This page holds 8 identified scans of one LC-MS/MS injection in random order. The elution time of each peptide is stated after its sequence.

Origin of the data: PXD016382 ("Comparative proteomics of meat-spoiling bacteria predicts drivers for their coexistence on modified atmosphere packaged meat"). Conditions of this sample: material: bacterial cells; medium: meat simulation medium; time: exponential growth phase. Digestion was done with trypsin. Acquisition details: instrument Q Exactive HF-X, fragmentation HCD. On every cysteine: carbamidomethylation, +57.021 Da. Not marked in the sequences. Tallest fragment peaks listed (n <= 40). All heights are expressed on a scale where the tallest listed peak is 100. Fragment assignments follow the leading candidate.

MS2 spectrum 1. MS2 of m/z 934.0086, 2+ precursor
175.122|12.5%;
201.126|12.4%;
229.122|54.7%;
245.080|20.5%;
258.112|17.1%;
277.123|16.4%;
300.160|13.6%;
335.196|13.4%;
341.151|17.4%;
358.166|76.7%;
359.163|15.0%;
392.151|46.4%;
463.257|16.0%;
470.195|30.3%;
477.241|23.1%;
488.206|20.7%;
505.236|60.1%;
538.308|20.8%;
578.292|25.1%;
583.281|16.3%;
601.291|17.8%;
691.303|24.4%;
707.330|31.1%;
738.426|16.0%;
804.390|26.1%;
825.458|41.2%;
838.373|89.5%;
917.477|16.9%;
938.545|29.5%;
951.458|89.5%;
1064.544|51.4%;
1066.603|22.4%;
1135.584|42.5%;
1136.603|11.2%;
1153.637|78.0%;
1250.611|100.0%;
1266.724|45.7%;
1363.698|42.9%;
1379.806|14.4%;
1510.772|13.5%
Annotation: y1 +R = 175.122, y4 +SYI = 538.308, y6 +SL = 738.426, y7 +S = 825.458, y8 +L = 938.545, y9 +Q = 1066.603, y10 +S = 1153.637, y11 +L = 1266.724, y12 +L = 1379.806, b3 +ETQ = 359.163, b4 +E = 488.206, b5 +L = 601.291, y10-17 = 1136.603, b3-18 = 341.151, b4-18 = 470.195, b5-18 = 583.281
Candidate: ETQELLSQLSSLSYIR, firm, 99%
Another precursor seems to contribute: IDEFIDALIMEDQTSK (2+, m/z 934.47): b2 = 229.122, y3 = 335.196, b3 = 358.166, y4 = 463.257, b4 = 505.236, y6 = 707.330, b7 = 804.390, y7 = 838.373, b8 = 917.477, y8 = 951.458, y9 = 1064.544, y10 = 1135.584, y11 = 1250.611, y12 = 1363.698, y13 = 1510.772
Retention time: 60.8 min

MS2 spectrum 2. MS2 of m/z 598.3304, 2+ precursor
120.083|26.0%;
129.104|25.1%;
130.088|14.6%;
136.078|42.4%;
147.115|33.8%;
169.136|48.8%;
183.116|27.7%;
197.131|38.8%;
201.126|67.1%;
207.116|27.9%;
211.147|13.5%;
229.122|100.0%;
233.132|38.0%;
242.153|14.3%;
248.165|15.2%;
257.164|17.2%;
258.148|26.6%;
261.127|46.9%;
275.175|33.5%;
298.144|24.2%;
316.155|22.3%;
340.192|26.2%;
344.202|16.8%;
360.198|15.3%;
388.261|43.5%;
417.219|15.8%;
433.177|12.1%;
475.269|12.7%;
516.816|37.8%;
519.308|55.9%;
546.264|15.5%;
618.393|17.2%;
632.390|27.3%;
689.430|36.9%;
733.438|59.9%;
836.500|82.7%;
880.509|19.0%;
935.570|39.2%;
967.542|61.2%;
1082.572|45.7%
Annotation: y1 +K = 147.115, y2 +Q = 275.175, y3 +L = 388.261, y4 +M = 519.308, y5 +I = 632.390, y6 +T = 733.438, y7 +F = 880.509, y8 +S = 967.542, y9 +D = 1082.572, b2 +ID = 229.122, b3 +S = 316.155, y1-18 = 129.104, y1-17 = 130.088, y2-18 = 257.164, y2-17 = 258.148, y8-18^2+ = 475.269, b3-18 = 298.144, b5-18 = 546.264, a2 = 201.126, internal LQ = 242.153, imm(F) = 120.083
Candidate: IDSFTIMLQK, firm, 99%
Retention time: 54.2 min

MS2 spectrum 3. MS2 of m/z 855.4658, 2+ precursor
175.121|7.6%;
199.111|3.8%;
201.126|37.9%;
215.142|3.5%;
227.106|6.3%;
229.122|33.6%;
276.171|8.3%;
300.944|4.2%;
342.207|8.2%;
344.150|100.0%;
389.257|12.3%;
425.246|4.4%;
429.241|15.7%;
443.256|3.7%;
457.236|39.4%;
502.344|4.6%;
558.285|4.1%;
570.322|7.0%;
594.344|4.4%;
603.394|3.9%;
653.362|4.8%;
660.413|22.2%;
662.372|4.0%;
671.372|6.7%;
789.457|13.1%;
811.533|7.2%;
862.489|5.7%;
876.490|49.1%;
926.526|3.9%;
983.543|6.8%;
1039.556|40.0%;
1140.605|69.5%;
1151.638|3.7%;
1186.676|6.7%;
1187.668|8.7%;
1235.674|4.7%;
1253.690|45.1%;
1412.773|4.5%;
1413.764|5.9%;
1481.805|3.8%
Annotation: y1 +R = 175.121, y2 +T = 276.171, y3 +L = 389.257, y4 +I = 502.344, y5 +T = 603.394, y6 +G = 660.413, y7 +E = 789.457, y8 +S = 876.490, y9 +Y = 1039.556, y10 +T = 1140.605, y11 +L = 1253.690, y13 +DI = 1481.805, b2 +DI = 229.122, b3 +D = 344.150, b4 +I = 457.236, b5 +L = 570.322, b6 +T = 671.372, y11-18 = 1235.674, b6-18 = 653.362, a2 = 201.126, a4 = 429.241, internal LT = 215.142, internal IDI = 342.207, internal DILT = 443.256
Candidate: DIDILTYSEGTILTR, firm, 99%
Another precursor seems to contribute: FLHTLSNLGPAPEPNLTVLWSTR (3+, m/z 855.14): y5 = 662.372, y7 = 862.489, b8 = 926.526, b9 = 983.543, b11 = 1151.638, y10 = 1186.676, y12 = 1412.773
Retention time: 60.3 min

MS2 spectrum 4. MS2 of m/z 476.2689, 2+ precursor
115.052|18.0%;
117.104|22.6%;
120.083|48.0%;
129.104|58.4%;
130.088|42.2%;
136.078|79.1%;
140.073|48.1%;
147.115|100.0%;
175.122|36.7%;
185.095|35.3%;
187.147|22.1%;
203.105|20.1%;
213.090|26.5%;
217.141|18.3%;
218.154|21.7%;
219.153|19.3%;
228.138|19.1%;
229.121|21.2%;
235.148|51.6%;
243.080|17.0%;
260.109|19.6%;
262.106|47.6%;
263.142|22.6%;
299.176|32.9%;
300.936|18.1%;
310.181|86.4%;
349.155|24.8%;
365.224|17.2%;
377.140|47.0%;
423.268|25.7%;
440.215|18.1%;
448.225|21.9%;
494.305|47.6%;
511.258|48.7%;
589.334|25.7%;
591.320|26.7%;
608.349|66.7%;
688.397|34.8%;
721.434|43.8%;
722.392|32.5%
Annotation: y1 +K = 147.115, y2 +Y = 310.181, y3 +L = 423.268, y4 +A = 494.305, y5 +N = 608.349, y6 +L = 721.434, y1-18 = 129.104, y1-17 = 130.088, y5-17 = 591.320, b2-18 = 213.090, b5-18 = 511.258, a2 = 203.105, internal LN = 228.138, internal LNA = 299.176, imm(Y) = 136.078
Candidate: ETLNALYK, firm, 99%
Retention time: 40.0 min

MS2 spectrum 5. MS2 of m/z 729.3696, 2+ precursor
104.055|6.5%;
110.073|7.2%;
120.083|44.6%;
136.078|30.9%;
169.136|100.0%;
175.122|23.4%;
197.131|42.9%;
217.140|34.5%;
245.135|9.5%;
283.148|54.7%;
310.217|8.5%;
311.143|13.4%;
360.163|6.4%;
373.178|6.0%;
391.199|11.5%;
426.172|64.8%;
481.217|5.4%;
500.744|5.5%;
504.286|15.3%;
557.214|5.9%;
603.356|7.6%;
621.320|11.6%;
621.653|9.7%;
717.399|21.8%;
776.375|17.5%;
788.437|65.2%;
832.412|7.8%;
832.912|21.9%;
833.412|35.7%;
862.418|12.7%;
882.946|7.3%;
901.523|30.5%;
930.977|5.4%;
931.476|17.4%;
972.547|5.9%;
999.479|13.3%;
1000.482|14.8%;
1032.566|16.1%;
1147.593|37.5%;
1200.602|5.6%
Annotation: y1 +R = 175.122, y3 +TD = 391.199, y4 +I = 504.286, y5 +V = 603.356, y6 +N = 717.399, y7 +A = 788.437, y8 +I = 901.523, y9 +M = 1032.566, y10 +D = 1147.593, b2 +FY = 311.143, b3 +D = 426.172, b4 +M = 557.214, a2 = 283.148, internal MI-28 = 217.140, internal MI = 245.135, internal DMI = 360.163, imm(M) = 104.055, imm(F) = 120.083, imm(Y) = 136.078
Candidate: FYDMIANVITDR, firm, 99%
Retention time: 58.0 min

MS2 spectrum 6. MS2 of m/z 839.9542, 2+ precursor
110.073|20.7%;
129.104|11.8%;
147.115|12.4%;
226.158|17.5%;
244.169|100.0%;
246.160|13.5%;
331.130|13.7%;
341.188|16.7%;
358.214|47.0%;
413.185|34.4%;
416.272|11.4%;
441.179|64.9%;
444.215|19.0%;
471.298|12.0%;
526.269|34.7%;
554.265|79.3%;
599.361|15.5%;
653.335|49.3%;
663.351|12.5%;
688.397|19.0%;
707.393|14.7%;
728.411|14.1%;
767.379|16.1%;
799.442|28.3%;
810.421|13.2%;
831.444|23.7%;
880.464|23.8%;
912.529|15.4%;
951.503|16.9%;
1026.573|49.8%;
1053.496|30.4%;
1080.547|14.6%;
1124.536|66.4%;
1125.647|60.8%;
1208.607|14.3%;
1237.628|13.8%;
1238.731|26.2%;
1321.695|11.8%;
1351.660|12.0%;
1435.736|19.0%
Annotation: y1 +K = 147.115, y2 +P = 244.169, y3 +N = 358.214, y4 +I = 471.298, y5 +Q = 599.361, y6 +E = 728.411, y7 +A = 799.442, y8 +L = 912.529, y9 +N = 1026.573, y10 +V = 1125.647, y11 +L = 1238.731, y12^2+ +H = 688.397, b4 = 441.179, b5 +L = 554.265, b6 +V = 653.335, b7 +N = 767.379, b8 +L = 880.464, b9 +A = 951.503, b10 +E = 1080.547, b11 +Q = 1208.607, b12 +I = 1321.695, b13 +N = 1435.736, y1-18 = 129.104, y2-18 = 226.158, y3-17 = 341.188, a4 = 413.185, a5 = 526.269, prec-17^2+ = 831.444, imm(H) = 110.073
Candidate: STDHLVNLAEQINPK, firm, 99%
Retention time: 46.0 min

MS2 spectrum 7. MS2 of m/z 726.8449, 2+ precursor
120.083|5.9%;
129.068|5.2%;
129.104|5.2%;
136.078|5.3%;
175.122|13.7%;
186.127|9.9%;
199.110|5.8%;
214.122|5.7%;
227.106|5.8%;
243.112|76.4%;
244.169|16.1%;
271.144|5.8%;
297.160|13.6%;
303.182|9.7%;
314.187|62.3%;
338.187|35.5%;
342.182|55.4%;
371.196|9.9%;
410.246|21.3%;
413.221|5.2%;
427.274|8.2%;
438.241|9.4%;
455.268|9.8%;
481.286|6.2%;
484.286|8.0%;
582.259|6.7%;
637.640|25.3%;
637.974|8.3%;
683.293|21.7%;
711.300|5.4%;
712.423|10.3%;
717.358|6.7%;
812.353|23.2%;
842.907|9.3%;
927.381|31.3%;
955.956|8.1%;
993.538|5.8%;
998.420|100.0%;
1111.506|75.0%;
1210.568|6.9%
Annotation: y1 +R = 175.122, y2 +Y = 338.187, y4 +ED = 582.259, y5 +E = 711.300, y6 +T = 812.353, y7 +D = 927.381, y8 +A = 998.420, y9 +I = 1111.506, y10 +V = 1210.568, b2 +AG = 129.068, b3 +N = 243.112, b4 +V = 342.182, b5 +I = 455.268, b5-17 = 438.241, a4 = 314.187, a5 = 427.274, internal NV-28 = 186.127, internal NV = 214.122, internal GNV = 271.144, imm(Y) = 136.078
Candidate: AGNVIADTEEDYR, firm, 99%
Retention time: 40.7 min

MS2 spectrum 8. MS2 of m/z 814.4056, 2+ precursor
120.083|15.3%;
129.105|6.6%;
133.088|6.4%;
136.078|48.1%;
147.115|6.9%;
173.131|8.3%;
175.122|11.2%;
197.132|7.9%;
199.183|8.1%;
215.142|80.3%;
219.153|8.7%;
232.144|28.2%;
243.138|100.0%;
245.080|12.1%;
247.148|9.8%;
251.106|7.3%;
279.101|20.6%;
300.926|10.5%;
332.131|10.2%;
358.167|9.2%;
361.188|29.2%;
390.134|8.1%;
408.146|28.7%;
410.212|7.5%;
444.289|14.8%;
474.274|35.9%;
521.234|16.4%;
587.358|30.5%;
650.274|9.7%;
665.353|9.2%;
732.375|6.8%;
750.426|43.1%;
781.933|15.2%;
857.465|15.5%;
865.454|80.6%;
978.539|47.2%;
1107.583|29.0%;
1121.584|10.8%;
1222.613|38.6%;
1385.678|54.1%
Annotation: y1 +R = 175.122, y2 +G = 232.144, y3 +E = 361.188, y4 +I = 474.274, y5 +I = 587.358, y6 +Y = 750.426, y7 +D = 865.454, y8 +I = 978.539, y9 +E = 1107.583, y10 +D = 1222.613, y11 +Y = 1385.678, b2 +LE = 243.138, b4 +YD = 521.234, b5 +E = 650.274, a2 = 215.142, internal DE = 245.080, internal YD-28 = 251.106, internal YD = 279.101, internal DEI = 358.167, internal EYD-18 = 390.134, internal EYD = 408.146, imm(Y) = 136.078
Candidate: LEYDEIDYIIEGR, firm, 99%
Retention time: 58.4 min